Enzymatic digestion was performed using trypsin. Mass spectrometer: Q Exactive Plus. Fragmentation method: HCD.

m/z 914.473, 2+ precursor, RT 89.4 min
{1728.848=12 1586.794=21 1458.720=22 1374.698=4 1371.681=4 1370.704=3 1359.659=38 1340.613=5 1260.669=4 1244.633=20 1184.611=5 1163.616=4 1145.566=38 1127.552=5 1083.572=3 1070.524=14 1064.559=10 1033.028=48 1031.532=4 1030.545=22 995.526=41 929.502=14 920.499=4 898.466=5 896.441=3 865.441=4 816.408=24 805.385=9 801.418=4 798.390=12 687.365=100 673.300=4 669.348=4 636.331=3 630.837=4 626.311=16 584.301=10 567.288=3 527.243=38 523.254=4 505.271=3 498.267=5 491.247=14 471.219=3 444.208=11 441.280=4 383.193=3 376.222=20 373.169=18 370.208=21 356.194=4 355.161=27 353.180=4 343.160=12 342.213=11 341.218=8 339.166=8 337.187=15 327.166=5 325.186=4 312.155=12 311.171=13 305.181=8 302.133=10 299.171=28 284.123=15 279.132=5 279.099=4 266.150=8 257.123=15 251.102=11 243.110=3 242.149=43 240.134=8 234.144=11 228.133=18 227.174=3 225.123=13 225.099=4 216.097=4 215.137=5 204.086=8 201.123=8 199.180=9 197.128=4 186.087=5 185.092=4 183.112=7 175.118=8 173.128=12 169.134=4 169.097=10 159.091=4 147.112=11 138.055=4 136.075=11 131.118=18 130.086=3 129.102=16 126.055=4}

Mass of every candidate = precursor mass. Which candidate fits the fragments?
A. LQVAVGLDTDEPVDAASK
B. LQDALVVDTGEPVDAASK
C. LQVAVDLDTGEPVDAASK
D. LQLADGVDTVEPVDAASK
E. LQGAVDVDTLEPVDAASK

E, which is LQGAVDVDTLEPVDAASK. The matched b and y ions number 10 for A, 9 for B, 10 for C, 9 for D and 19 for E.

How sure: 99%
Fragment ions: 147.112 (y1); 234.144 (y2); 305.181 (y3); 376.222 (y4); 491.247 (y5); 687.365 (y7); 816.408 (y8); 929.502 (y9); 1030.545 (y10); 1145.566 (y11); 1244.633 (y12); 1359.659 (y13); 1458.720 (y14); 1586.794 (y16); 242.149 (b2); 299.171 (b3); 370.208 (b4); 584.301 (b6); 798.390 (b8); 129.102 (y1-18); 130.086 (y1-17); 669.348 (y7-18); 1127.552 (y11-18); 225.123 (b2-17); 353.180 (b4-17); 342.213 (a4); 169.134 (internal-PV-28); 186.087 (internal-QG); 197.128 (internal-PV); 215.137 (internal-TL); 228.133 (internal-GAV); 257.123 (internal-QGA); 312.155 (internal-PVD); 343.160 (internal-GAVD); 356.194 (internal-QGAV); 383.193 (internal-PVDA)